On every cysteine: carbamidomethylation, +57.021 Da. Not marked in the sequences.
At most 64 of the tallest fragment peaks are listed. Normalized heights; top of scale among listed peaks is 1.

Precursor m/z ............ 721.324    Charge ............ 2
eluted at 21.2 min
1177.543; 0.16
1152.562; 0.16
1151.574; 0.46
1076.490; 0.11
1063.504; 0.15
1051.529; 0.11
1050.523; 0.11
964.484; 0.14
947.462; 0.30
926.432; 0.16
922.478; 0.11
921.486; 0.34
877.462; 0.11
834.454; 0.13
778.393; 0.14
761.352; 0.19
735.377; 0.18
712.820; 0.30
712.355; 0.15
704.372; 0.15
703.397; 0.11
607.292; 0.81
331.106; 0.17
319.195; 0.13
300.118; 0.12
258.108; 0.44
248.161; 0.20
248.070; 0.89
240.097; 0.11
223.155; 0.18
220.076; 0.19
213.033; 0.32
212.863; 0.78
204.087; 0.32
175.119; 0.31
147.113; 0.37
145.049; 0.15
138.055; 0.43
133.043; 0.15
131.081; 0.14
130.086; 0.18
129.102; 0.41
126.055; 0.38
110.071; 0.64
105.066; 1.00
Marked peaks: y1-H2O (129.102); y1-NH3 (130.086); imm C(cam) (133.043); y1 (147.113); a2 (220.076); b2 (248.070); y2 (248.161); y3 (319.195); b3-H2O (331.106); y5 (607.292); precursor-NH3^2 (712.820); y6-NH3 (761.352); y6 (778.393); y7 (877.462); y8-NH3 (947.462); y8 (964.484); y9-NH3 (1076.490); y10-NH3 (1177.543)
Proposed sequence: SCTESVK(+43.01)CQATK
Probability: 0.70
Other candidates: (+43.01)-SCTESVKCQATK (0.15); another sequence or form (0.15)
Precursor neutral mass: 1440.633 Da

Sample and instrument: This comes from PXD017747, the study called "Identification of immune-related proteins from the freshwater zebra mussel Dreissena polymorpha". Material from Dreissena polymorpha was analysed. The proteins had been digested by trypsin. Recorded on Q Exactive HF.